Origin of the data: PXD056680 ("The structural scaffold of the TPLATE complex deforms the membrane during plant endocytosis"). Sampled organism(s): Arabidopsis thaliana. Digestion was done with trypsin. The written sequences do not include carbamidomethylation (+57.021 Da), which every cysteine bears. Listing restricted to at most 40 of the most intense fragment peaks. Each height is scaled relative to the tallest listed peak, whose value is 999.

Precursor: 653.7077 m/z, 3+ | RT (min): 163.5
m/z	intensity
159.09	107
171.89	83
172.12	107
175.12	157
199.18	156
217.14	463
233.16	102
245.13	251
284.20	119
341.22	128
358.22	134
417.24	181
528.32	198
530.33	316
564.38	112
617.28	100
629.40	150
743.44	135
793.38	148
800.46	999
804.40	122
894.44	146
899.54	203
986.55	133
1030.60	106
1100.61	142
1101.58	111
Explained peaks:
y1	175.12
y3	417.24
y4	530.33
y5	629.40
y6	743.44
y7	800.46
y9	986.55
y10	1100.61
b2	245.13
b3	358.22
b5	528.32
a2	217.14
internal LAV	284.20
Best candidate: MILAVLFANSVGNVLIER
Confidence: 0.99
Not ruled out: none in contention
PTMs: none; Chemical formula: C89H151N23O24S; Calculated monoisotopic mass: 1958.1023 Da; Precursor error: -0.5 ppm; Share of listed intensity explained: 66%; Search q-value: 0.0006